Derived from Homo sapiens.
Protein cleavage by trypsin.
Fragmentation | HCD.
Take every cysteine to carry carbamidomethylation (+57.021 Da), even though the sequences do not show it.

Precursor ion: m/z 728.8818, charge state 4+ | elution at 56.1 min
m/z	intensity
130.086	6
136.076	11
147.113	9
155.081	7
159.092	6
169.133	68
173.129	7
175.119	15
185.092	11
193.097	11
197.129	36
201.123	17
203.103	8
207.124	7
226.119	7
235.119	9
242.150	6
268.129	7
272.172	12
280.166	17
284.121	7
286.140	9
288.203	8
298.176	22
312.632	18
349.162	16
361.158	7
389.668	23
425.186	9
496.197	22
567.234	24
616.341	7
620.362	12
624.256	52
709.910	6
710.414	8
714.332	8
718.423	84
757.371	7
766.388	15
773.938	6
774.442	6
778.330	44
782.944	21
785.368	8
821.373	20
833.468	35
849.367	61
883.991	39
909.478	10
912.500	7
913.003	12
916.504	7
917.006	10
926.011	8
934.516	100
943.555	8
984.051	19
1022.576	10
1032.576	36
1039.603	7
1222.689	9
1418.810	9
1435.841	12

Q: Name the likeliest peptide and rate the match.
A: (ac)-AHNMAGPGAPVTTTEPVTVQEILQRPR
ID confidence: very strong, 99%
Not ruled out: none

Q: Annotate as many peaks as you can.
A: internal GP (155.081), internal PV-CO (169.133), internal VT-CO (173.129), y1 (175.119), internal TT-H2O (185.092), internal PV (197.129), internal VT (201.123), internal TT (203.103), internal AGP (226.119), internal LQ (242.150), y2 (272.172), internal PVT-H2O (280.166), b5^2 (284.121), internal PVT (298.176), b6^2 (312.632), b7^2 (361.158), b8^2 (389.668), b9^2 (425.186), b4 (496.197), b5 (567.234), y10^2 (620.362), b6 (624.256), y12-NH3^2 (709.910), y12-NH3^2 iso1 (710.414), y12^2 (718.423), y13-H2O^2 (773.938), y13-H2O^2 iso1 (774.442), b8 (778.330), y13^2 (782.944), a9 (821.373), y14^2 (833.468), b9 (849.367), y15^2 (883.991), y16-NH3^2 (926.011), y16^2 (934.516), y17^2 (984.051), y8-NH3 (1022.576), y18^2 (1032.576), y8 (1039.603), y10-NH3 (1222.689), y12-NH3 (1418.810), y12 (1435.841)